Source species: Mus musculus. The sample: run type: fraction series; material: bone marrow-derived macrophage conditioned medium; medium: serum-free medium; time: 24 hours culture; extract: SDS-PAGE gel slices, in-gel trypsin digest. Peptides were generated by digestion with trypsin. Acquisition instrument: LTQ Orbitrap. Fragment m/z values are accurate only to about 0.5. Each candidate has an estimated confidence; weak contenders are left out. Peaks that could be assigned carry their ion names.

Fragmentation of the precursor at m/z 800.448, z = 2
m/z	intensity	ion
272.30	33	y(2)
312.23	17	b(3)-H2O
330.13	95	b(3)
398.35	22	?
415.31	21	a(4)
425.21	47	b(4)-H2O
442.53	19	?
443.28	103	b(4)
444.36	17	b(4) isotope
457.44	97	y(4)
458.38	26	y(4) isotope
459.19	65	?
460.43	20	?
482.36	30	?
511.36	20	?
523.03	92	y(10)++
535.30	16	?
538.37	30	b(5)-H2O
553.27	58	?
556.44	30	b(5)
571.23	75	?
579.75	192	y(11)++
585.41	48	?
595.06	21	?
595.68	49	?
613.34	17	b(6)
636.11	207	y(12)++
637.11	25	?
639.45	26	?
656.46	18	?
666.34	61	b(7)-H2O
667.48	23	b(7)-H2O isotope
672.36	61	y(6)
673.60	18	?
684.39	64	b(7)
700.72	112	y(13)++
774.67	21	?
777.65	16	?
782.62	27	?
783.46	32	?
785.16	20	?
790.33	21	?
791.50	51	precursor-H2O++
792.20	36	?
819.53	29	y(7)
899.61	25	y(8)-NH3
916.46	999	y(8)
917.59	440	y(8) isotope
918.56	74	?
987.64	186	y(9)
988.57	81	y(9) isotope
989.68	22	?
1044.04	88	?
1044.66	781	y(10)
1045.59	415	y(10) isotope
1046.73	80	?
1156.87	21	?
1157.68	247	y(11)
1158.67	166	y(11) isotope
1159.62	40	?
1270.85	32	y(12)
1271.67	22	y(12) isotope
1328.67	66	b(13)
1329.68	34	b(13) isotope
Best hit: SLEIIGAPFSKGQPR [0.99]
Molecular formula: C72H118N20O21
Calculated monoisotopic mass: 1598.8780 Da
Cleavages seen: 10 of 14
Precursor neutral mass: 1598.881 Da
Stretches of unproven order: S1-L2, S10-K11, G12-Q13, P14-R15